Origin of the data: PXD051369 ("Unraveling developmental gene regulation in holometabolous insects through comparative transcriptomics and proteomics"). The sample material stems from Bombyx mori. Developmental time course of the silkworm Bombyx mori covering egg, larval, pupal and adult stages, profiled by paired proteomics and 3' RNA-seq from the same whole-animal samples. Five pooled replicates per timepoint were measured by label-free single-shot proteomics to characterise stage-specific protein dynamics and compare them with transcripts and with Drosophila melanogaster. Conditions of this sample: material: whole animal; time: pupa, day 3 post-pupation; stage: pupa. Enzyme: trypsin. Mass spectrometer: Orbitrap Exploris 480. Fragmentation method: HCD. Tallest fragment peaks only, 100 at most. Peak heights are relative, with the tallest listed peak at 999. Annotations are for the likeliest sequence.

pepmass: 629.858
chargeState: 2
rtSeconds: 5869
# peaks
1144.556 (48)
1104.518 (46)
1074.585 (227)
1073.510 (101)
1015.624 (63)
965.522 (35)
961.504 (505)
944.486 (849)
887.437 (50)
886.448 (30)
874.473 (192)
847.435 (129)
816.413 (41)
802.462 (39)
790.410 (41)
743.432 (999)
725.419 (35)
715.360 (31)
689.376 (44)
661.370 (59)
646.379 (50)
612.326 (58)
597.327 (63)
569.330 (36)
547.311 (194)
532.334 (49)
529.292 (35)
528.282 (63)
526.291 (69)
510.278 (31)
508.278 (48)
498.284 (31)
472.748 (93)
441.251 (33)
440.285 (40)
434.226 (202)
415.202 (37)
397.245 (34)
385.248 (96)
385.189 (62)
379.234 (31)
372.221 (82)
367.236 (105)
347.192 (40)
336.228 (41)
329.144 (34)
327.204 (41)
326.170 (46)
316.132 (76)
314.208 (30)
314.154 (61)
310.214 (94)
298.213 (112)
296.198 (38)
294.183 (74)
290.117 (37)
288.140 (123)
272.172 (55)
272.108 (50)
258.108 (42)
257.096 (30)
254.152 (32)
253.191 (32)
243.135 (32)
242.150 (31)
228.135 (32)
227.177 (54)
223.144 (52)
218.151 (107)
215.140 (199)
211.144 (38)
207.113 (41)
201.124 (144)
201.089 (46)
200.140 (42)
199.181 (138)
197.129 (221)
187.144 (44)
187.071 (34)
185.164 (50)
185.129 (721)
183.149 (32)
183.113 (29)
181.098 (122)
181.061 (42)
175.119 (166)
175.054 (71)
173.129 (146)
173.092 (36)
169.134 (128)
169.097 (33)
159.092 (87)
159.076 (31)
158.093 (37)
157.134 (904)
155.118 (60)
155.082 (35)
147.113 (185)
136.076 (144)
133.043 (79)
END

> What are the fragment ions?
y1 (147.11), y2 (218.15), y3 (347.19), y4 (434.23), y5 (547.31), y6 (646.38), y7 (743.43), y7(2+) (372.22), y8 (874.47), y9 (961.50), y10 (1074.59), b2 (185.13), b3 (298.21), b4 (385.25), y2-H2O (200.14), y2-NH3 (201.12), y7-H2O (725.42), y9-NH3 (944.49), b4-H2O (367.24), a2 (157.13), internal PV-CO (169.13), internal EA-CO (173.09), internal PV (197.13), internal LL-CO (199.18), internal EA (201.09), internal LL (227.18), internal LLS-H2O (296.20), internal PVL (310.21), internal LLS (314.21), internal SMP (316.13), internal PVLS (397.25), internal SMPV (415.20), internal MPVL (441.25), internal PVLSE (526.29), internal PVLSEA (597.33)

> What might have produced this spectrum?
ALLSMPVLSEAK (0.99)

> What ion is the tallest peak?
m/z 743.432: y7, the last 7 residues (PVLSEAK), charge 1+.

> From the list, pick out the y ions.
y1, y2, y3, y4, y5, y6, y7, y8, y9 and y10.